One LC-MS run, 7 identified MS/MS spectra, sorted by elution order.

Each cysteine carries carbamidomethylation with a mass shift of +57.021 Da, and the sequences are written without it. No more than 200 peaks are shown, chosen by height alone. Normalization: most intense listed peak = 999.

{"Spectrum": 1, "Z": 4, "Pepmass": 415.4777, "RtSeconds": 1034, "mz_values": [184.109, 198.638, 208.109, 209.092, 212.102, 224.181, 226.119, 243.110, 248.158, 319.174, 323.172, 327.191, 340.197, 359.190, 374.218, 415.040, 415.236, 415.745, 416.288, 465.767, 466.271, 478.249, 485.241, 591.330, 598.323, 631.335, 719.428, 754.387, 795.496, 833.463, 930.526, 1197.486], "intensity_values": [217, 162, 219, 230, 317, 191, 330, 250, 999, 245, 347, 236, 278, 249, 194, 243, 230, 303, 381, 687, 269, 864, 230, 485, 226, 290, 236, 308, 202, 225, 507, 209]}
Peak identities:
248.158,y2 +TK
478.249,y4 +TE
591.330,y5 +I
719.428,y6 +K
833.463,y7 +N
930.526,y8 +P
465.767,y8²⁺
598.323,b5
359.190,y3-H2O
184.109,int(PN-CO)
212.102,int(PN)
340.197,int(PNK)
485.241,int(NKNQ)
466.271,y8²⁺ 13C
Putative peptide: INKNQMPNKITETK (99%)
Modifications: none
Elemental formula: C70H123N21O23S
Calculated mass: 1657.8821 Da
Share of listed intensity explained: 56%

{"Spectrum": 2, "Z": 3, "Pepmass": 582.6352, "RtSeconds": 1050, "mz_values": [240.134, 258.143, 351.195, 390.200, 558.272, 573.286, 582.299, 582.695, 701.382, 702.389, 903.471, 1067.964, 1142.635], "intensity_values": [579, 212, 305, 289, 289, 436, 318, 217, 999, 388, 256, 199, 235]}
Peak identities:
390.200,y3 +NEK
701.382,y6 +PTL
351.195,y6²⁺
903.471,y8 +TT
258.143,b2 +EK
240.134,b2-H2O
702.389,y6 13C
Putative peptide: EKLDDNKTTPTLNEK (90%)
Modifications: none
Elemental formula: C73H124N20O29
Calculated mass: 1744.8843 Da
Share of listed intensity explained: 64%

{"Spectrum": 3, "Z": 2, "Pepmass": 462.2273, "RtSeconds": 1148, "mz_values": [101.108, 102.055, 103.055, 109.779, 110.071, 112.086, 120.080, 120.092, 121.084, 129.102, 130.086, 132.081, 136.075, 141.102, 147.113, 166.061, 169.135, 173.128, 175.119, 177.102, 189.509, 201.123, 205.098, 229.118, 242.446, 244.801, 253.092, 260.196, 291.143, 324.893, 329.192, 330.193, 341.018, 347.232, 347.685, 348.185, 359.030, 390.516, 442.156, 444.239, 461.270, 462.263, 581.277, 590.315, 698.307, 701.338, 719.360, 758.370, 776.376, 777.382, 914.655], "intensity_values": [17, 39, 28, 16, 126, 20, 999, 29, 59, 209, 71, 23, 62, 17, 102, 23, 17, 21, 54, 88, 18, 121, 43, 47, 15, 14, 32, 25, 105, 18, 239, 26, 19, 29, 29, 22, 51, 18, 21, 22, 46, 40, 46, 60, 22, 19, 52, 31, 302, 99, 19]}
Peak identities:
147.113,y1 +K
260.196,y2 +L
347.232,y3 +S
590.315,y5 +EN
719.360,y6 +E
776.376,y7 +G
205.098,b2 +FG
129.102,y1-H2O
130.086,y1-NH3
444.239,y4-NH3
701.338,y6-H2O
758.370,y7-H2O
177.102,a2
173.128,int(SL-CO)
201.123,int(SL)
101.108,immonium K
102.055,immonium E
120.080,immonium F
121.084,immonium F 13C
777.382,y7 13C
Putative peptide: FGEENSLK (99%)
Modifications: none
Elemental formula: C40H62N10O15
Calculated mass: 922.4396 Da
Share of listed intensity explained: 66%

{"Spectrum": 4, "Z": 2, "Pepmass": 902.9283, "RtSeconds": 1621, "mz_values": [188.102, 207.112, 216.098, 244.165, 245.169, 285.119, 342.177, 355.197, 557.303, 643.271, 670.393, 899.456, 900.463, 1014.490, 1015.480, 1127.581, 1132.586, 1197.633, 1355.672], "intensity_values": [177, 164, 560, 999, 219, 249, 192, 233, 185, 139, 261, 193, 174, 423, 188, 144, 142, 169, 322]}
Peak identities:
244.165,y2 +PK
557.303,y5 +NAQ
670.393,y6 +I
899.456,y8 +ND
1014.490,y9 +D
1127.581,y10 +L
1355.672,y12 +NN
216.098,b2 +NT
355.197,y3-NH3
285.119,b3-H2O
188.102,a2
342.177,int(NNL)
245.169,y2 13C
900.463,y8 13C
Putative peptide: NTSFNNLDNDINAQPK (99%)
Modifications: none
Elemental formula: C75H117N23O29
Calculated mass: 1803.8388 Da
Share of listed intensity explained: 84%

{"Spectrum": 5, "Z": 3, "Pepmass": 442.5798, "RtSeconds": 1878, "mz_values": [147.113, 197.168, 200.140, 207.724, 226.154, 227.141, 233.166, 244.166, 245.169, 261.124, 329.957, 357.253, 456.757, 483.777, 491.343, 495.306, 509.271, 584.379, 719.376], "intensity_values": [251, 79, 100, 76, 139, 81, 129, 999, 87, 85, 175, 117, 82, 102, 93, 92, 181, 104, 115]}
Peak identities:
147.113,y1 +K
244.166,y2 +P
719.376,y6
200.140,b2 +AK
226.154,y2-H2O
227.141,y2-NH3
261.124,int(PY)
245.169,y2 13C
Putative peptide: AKFLFPYNTPK (90%)
Modifications: none
Elemental formula: C66H96N14O15
Calculated mass: 1324.7180 Da
Share of listed intensity explained: 60%

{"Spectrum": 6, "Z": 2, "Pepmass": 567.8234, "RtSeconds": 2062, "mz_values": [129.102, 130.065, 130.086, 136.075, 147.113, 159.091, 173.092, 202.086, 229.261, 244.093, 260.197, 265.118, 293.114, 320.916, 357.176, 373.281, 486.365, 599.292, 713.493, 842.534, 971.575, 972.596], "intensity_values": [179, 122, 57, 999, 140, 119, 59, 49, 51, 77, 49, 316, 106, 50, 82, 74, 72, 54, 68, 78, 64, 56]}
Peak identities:
147.113,y1 +K
260.197,y2 +L
373.281,y3 +L
486.365,y4 +I
713.493,y6 +NI
842.534,y7 +E
971.575,y8 +E
293.114,b2 +YE
129.102,y1-H2O
130.086,y1-NH3
265.118,a2
244.093,int(EN)
357.176,int(ENI)
136.075,immonium Y
Putative peptide: YEENIILLK (99%)
Modifications: none
Elemental formula: C53H87N11O16
Calculated mass: 1133.6332 Da
Share of listed intensity explained: 81%

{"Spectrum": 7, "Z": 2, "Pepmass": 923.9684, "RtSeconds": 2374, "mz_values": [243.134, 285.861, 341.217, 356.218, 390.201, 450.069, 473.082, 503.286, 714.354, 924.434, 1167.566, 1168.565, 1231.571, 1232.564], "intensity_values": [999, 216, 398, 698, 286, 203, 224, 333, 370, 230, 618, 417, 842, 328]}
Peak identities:
341.217,y3 +PPK
714.354,y6 +PM[Oxidation]E
1231.571,y10
243.134,b2 +LE
356.218,b3 +L
503.286,b4 +F
1167.566,y10-CH4SO
390.201,int(ELF)
1168.565,y10-CH4SO 13C
1232.564,y10 13C
Putative peptide: LELFLPEQYPM[Oxidation]EPPK (90%)
Modifications: oxidation on M11
Elemental formula: C87H131N17O25S
Calculated mass: 1845.9223 Da
Share of listed intensity explained: 86%

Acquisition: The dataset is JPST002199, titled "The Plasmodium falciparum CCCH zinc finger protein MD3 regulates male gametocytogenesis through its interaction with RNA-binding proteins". Conditions of this sample: organism: Plasmodium falciparum. enzyme=trypsin. Frag. method: HCD.